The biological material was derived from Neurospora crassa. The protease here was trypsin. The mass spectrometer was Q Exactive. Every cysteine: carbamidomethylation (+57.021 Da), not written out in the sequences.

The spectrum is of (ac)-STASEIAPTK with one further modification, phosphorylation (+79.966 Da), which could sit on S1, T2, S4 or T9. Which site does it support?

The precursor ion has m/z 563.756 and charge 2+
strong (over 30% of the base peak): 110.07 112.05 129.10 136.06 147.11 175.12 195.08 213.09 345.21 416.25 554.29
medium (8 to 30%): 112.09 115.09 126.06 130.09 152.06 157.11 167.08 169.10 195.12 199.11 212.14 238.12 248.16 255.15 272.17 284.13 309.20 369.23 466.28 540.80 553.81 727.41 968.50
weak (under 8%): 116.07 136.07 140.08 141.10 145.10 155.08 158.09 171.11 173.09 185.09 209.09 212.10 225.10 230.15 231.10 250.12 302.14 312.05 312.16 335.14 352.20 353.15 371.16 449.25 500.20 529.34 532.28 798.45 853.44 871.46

S4 bears the modification, and the peptide is (ac)-STAS(ph)EIAPTK. Supporting ion data: b2 at 231.10 and b3 at 302.14. Fit: S4, not T2. Judged by b2 at 231.10 and b3 at 302.14, the fit is to S4 and not to S1. S4 fits y2 at 248.16, y3 at 345.21 and y4 at 416.25; the alternative, T9, fails to.

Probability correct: 99%
Ion assignments: [(129.10, "y1-H2O"), (130.09, "y1-NH3"), (147.11, "y1"), (213.09, "b2-H2O"), (230.15, "y2-H2O"), (231.10, "b2"), (248.16, "y2"), (284.13, "b3-H2O"), (302.14, "b3"), (345.21, "y3"), (371.16, "b4-H3PO4"), (416.25, "y4"), (500.20, "b5-H3PO4"), (529.34, "y5"), (727.41, "y7-H3PO4"), (798.45, "y8-H3PO4")]